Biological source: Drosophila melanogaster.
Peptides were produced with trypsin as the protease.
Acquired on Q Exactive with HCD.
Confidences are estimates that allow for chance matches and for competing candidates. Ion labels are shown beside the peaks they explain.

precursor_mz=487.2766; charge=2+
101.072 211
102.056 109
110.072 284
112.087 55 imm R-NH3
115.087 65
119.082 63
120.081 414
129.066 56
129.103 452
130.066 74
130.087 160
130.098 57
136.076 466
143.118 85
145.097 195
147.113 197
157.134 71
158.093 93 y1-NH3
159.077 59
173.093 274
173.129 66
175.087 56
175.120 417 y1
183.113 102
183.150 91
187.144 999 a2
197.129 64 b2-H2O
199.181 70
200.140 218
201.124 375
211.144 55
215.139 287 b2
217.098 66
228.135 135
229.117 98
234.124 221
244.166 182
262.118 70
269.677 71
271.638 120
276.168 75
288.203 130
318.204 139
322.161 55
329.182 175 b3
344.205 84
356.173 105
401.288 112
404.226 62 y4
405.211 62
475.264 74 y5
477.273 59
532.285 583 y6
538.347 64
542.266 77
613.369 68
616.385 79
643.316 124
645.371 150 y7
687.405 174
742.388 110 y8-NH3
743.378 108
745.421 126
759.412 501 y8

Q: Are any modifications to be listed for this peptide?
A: No.

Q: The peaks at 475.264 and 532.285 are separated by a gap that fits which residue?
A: A gap of 57.021 fits glycine (G), residue mass 57.021.

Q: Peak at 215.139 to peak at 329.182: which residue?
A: The gap equals 114.043 and corresponds to asparagine (N), which has a residue mass of 114.043.

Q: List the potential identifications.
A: {"TINIGAATGR": "99%"}

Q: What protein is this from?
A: Enhancer of mRNA-decapping protein 3 (Edc3, Q9VVI2), residues 493 to 502.